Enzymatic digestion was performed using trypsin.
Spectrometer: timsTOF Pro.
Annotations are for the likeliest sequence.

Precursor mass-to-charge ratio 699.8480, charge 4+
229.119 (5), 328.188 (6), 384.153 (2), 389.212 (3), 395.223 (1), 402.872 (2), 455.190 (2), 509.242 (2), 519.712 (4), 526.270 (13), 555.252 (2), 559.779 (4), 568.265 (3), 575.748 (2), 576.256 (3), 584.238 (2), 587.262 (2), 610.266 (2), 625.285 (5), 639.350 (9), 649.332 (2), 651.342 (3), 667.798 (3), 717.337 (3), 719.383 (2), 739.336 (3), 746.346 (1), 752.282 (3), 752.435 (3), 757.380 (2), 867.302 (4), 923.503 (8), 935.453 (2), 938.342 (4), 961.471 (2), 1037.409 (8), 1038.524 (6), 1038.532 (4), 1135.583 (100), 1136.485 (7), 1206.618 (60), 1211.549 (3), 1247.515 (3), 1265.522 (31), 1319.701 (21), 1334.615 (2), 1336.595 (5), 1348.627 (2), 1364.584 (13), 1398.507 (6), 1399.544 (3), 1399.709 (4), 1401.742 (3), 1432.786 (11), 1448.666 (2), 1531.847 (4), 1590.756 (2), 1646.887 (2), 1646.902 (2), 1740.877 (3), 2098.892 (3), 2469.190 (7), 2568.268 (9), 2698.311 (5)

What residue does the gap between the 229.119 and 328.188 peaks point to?
Between the peaks lies a gap of 99.069, matching valine (V), for which the residue mass is 99.068.

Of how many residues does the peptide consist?
The peptide is 25 residues long.

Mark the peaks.
389.212 y(3)+; 526.270 y(4)+; 639.350 y(5)+; 752.435 y(6)+; 923.503 y(8)+; 1038.532 y(9)+; 1135.583 y(10)+; 1206.618 y(11)+; 402.872 y(11)+++; 1319.701 y(12)+; 1432.786 y(13)+; 1531.847 y(14)+; 1646.887 y(15)+; 2469.190 y(22)+; 2568.268 y(23)+; 229.119 b(2)+; 328.188 b(3)+; 757.380 b(7)+; 575.748 b(10)++; 1265.522 b(11)+; 1364.584 b(12)+; 739.336 b(13)++; 1590.756 b(14)+; 509.242 y(4)-NH3+; 559.779 y(10)-NH3++; 651.342 y(12)-H2O++; 1247.515 b(11)-H2O+; 1336.595 a(12)+; 384.153 PDGN internal

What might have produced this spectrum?
VEVADSRDDYDVLIAPDGNILHVDR 0.99

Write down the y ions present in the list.
y3, y4, y5, y6, y8, y9, y10, y11, y12, y13, y14, y15, y22 and y23.

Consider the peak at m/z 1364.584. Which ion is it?
It is b(12)+ at m/z 1364.584: the first 12 residues (VEVADSRDDYDV), charge 1+.

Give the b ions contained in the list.
b2, b3, b7, b10, b11, b12, b13 and b14.

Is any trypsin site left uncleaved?
The peptide has 1, after R7.